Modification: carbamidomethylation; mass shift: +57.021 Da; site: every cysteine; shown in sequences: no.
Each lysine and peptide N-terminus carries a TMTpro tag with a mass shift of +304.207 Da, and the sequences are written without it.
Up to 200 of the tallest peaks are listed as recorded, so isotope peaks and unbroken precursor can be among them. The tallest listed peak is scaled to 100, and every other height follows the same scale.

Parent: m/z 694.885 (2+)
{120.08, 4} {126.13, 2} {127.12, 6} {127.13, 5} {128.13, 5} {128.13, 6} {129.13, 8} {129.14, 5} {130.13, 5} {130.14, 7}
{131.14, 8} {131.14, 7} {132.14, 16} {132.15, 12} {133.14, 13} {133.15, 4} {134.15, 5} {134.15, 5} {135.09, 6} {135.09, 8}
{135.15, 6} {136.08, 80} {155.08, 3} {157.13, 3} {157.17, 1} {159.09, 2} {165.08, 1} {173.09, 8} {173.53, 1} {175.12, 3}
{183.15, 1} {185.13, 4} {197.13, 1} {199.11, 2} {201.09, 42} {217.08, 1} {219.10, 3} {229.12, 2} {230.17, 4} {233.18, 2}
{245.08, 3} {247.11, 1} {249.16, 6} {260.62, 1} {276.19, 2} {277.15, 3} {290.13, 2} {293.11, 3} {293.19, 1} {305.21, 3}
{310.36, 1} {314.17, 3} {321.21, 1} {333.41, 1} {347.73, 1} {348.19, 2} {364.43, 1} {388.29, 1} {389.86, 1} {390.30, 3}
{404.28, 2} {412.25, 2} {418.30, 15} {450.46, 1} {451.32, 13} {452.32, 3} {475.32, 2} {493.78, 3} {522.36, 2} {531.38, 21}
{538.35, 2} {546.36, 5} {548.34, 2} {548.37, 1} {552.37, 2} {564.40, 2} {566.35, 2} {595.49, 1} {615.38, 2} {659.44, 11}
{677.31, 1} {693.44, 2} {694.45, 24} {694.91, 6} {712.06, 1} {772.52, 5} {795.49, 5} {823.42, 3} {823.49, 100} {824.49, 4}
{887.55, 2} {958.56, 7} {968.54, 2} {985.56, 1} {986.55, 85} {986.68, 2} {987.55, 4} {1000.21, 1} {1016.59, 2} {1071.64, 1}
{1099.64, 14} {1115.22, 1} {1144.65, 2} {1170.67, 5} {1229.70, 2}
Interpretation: ILYEYLAEA
Assignment confidence: very strong, 99%
Monoisotopic mass: 1387.7560 Da | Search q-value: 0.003 | Species: Mus musculus | Precursor neutral mass: 1387.755 Da | Residues whose order the peaks leave open: Y3-E4, E8-A9
Interpreted peaks:
126.13: reporter ion
127.12: reporter ion
127.13: reporter ion
128.13: reporter ion
128.13: reporter ion
129.13: reporter ion
129.14: reporter ion
130.13: reporter ion
130.14: reporter ion
131.14: reporter ion
131.14: reporter ion
132.14: reporter ion
132.15: reporter ion
133.14: reporter ion
133.15: reporter ion
134.15: reporter ion
134.15: reporter ion
135.15: reporter ion
136.08: imm Y
157.13: LA-CO internal
185.13: LA internal
201.09: y2-H2O
219.10: y2
249.16: LY-CO internal
277.15: LY internal
290.13: y3
293.11: YE internal
305.21: tag ion
314.17: LAE internal
348.19: YLA internal
390.30: a1
418.30: b1
531.38: b2
677.31: y6-H2O
795.49: a4
823.49: b4
824.49: b4 isotope
958.56: a5
968.54: b5-H2O
986.55: b5
987.55: b5 isotope
1071.64: a6
1099.64: b6
1170.67: b7

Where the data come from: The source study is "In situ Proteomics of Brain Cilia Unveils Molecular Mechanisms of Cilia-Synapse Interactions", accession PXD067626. The sample was obtained from Mus musculus. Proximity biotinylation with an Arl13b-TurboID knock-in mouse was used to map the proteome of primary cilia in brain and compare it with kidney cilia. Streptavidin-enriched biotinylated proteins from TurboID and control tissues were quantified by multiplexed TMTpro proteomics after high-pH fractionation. Experimental condition: extract: streptavidin-enriched biotinylated proteins; fraction: fraction 4. The enzyme used for digestion was trypsin. Dissociation method: HCD.